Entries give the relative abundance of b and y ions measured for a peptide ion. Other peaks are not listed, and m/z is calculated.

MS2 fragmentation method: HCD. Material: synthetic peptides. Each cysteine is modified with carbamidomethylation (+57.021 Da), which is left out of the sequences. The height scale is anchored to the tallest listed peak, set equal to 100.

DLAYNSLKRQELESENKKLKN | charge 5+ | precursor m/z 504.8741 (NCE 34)
Mz:972.547; intensity:4; ann:y16²⁺
Mz:960.547; intensity:5; ann:y8
Mz:873.515; intensity:4; ann:y7
Mz:872.489; intensity:4; ann:y14²⁺
Mz:808.442; intensity:3; ann:y13²⁺
Mz:744.473; intensity:5; ann:y6
Mz:741.069; intensity:15; ann:y18³⁺
Mz:730.391; intensity:5; ann:y12²⁺
Mz:686.715; intensity:100; ann:y17³⁺
Mz:666.362; intensity:3; ann:y11²⁺
Mz:648.701; intensity:48; ann:y16³⁺
Mz:630.430; intensity:6; ann:y5
Mz:619.690; intensity:12; ann:y15³⁺
Mz:601.841; intensity:7; ann:y10²⁺
Mz:595.320; intensity:6; ann:b10²⁺
Mz:581.995; intensity:15; ann:y14³⁺
Mz:545.299; intensity:13; ann:y9²⁺
Mz:539.297; intensity:8; ann:y13³⁺
Mz:502.335; intensity:22; ann:y4
Mz:480.777; intensity:16; ann:y8²⁺
Mz:437.261; intensity:3; ann:y7²⁺
Mz:374.240; intensity:13; ann:y3
Mz:372.740; intensity:23; ann:y6²⁺
Mz:315.719; intensity:6; ann:y5²⁺
Mz:300.155; intensity:4; ann:b3
Mz:261.156; intensity:22; ann:y2
Mz:251.671; intensity:3; ann:y4²⁺
Mz:229.118; intensity:66; ann:b2
Mz:133.061; intensity:65; ann:y1

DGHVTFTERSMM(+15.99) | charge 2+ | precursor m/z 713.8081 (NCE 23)
Mz:1117.502; intensity:36; ann:y9
Mz:1043.490; intensity:5; ann:b9
Mz:1018.433; intensity:100; ann:y8
Mz:917.386; intensity:34; ann:y7
Mz:887.389; intensity:5; ann:b8
Mz:770.317; intensity:23; ann:y6
Mz:758.347; intensity:5; ann:b7
Mz:669.269; intensity:14; ann:y5
Mz:657.299; intensity:12; ann:b6
Mz:656.295; intensity:20; ann:y11²⁺
Mz:627.784; intensity:68; ann:y10²⁺
Mz:540.227; intensity:6; ann:y4
Mz:510.231; intensity:31; ann:b5
Mz:409.183; intensity:91; ann:b4
Mz:384.126; intensity:6; ann:y3
Mz:310.115; intensity:92; ann:b3
Mz:297.094; intensity:4; ann:y2
Mz:166.053; intensity:13; ann:y1

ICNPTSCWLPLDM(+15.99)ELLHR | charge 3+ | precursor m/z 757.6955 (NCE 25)
Mz:1252.672; intensity:3; ann:y10
Mz:1139.588; intensity:52; ann:y9
Mz:1079.498; intensity:7; ann:y17²⁺
Mz:1042.535; intensity:3; ann:y8
Mz:1019.407; intensity:7; ann:b8
Mz:999.482; intensity:83; ann:y16²⁺
Mz:942.461; intensity:100; ann:y15²⁺
Mz:929.451; intensity:3; ann:y7
Mz:893.934; intensity:7; ann:y14²⁺
Mz:843.411; intensity:10; ann:y13²⁺
Mz:833.328; intensity:3; ann:b7
Mz:814.424; intensity:4; ann:y6
Mz:799.895; intensity:3; ann:y12²⁺
Mz:719.879; intensity:5; ann:y11²⁺
Mz:626.840; intensity:6; ann:y10²⁺
Mz:570.298; intensity:29; ann:y9²⁺
Mz:425.262; intensity:2; ann:y3
Mz:388.165; intensity:18; ann:b3
Mz:312.178; intensity:3; ann:y2
Mz:274.122; intensity:51; ann:b2
Mz:175.119; intensity:6; ann:y1